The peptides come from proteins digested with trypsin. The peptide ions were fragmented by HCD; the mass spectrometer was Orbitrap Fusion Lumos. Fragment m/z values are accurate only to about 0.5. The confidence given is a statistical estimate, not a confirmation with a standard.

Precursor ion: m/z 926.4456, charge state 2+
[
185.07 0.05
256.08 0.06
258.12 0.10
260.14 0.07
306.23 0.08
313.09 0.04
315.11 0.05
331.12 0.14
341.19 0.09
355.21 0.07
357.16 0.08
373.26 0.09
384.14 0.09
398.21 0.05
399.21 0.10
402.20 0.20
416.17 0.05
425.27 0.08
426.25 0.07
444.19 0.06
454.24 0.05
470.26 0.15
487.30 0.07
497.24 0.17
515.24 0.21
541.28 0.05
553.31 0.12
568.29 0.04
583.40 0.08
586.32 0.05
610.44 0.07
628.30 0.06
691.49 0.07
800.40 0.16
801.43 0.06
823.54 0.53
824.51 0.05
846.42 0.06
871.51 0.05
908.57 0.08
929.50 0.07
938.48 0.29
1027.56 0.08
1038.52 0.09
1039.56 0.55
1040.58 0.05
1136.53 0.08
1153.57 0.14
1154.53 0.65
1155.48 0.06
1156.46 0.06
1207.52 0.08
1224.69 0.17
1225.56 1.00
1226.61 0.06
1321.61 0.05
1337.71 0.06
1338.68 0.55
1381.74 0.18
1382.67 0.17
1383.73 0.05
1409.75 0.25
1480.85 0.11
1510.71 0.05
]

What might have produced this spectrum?
#1 LSGDAALADTNGNVQSYR - secure, 99%

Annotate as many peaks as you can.
425.27 y3, 553.31 y4, 823.54 y7, 1038.52 y9, 1153.57 y10, 1224.69 y11, 1337.71 y12, 258.12 b3, 373.26 b4, 444.19 b5, 515.24 b6, 628.30 b7, 1136.53 y10-NH3, 568.29 y10-H2O++, 1207.52 y11-NH3, 355.21 b4-H2O, 497.24 b6-H2O, 610.44 b7-H2O, 1409.75 b15-H2O, 416.17 a5, 487.30 a6, 824.51 y7 13C

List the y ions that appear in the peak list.
y3, y4, y7, y9, y10, y11 and y12.

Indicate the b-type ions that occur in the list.
b3, b4, b5, b6 and b7.